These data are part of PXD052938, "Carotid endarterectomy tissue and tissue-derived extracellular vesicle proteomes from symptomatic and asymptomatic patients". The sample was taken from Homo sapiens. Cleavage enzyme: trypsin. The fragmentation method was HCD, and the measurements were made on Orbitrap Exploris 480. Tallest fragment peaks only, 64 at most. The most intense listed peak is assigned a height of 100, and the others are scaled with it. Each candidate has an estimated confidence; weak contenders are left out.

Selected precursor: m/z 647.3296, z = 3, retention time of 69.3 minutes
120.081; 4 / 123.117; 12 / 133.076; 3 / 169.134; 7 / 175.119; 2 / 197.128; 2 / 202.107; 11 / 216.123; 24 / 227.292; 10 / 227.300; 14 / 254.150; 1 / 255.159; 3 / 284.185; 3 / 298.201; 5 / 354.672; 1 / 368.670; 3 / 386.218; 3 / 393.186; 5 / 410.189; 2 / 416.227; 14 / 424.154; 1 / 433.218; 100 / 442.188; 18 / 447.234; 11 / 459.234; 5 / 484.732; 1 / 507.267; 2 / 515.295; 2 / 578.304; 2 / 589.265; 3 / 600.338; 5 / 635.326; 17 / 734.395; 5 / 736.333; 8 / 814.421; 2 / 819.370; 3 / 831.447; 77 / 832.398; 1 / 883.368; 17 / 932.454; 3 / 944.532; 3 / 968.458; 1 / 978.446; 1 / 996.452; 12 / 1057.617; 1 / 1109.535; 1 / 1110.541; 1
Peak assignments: 175.119 = y1; 507.267 = y4; 578.304 = y5; 635.326 = y6; 734.395 = y7; 831.447 = y8; 416.227 = y8++; 944.532 = y9; 1057.617 = y10; 589.265 = b5; 736.333 = b6; 883.368 = b7; 996.452 = b8; 1109.535 = b9; 814.421 = y8-NH3; 819.370 = b7-CH4SO; 932.454 = b8-CH4SO; 978.446 = b8-H2O; 968.458 = a8; 254.150 = internal-PVG; 424.154 = internal-EFM(ox); 120.081 = immonium F; 1110.541 = b9 isotope
Candidates, best first:
1. LAM(ox)QEFM(ox)ILPVGAANFR - very high
Molecular formula: C87H138N22O24S2
Calculated mass: 1938.9696 Da
Precursor mass error: -1.3 ppm
Matched intensity: 42%
Cleavages seen: 10 of 16
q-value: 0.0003
Organism: Homo sapiens
Neutral mass: 1938.967 Da